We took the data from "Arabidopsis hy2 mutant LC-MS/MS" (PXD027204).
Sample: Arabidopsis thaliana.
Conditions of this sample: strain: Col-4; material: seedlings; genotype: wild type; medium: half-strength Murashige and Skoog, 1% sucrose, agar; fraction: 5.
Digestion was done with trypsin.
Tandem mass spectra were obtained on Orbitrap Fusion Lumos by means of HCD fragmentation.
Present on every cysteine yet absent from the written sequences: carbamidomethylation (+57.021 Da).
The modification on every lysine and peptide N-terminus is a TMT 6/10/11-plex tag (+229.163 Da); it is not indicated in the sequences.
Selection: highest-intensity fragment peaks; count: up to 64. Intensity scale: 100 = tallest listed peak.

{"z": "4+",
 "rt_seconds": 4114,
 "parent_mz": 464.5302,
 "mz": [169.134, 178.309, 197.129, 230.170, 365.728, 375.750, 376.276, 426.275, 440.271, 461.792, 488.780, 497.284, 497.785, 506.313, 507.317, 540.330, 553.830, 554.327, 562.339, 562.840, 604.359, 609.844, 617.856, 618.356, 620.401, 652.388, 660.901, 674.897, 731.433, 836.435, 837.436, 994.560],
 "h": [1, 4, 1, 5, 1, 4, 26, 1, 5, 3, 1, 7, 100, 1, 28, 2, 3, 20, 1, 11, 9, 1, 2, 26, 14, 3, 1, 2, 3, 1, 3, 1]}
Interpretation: YKEDIQLMK - almost certain
Modifications: only the fixed ones
Formula: C76[13C]12H146N15[15N]3O22S
Precursor error: +1.3 ppm
Cleavages seen: 7 of 8
Order not fixed by the main ion series: Y1-K2
Peaks accounted for: y1 = 376.28, y2 = 507.32, y3 = 620.40, b2^2+ = 375.75, b3^2+ = 440.27, b4 = 994.56, b4^2+ = 497.79, b5^2+ = 554.33, b6^2+ = 618.36, b7^2+ = 674.90, y4-NH3 = 731.43, b6-NH3^2+ = 609.84, cleaved tag = 230.17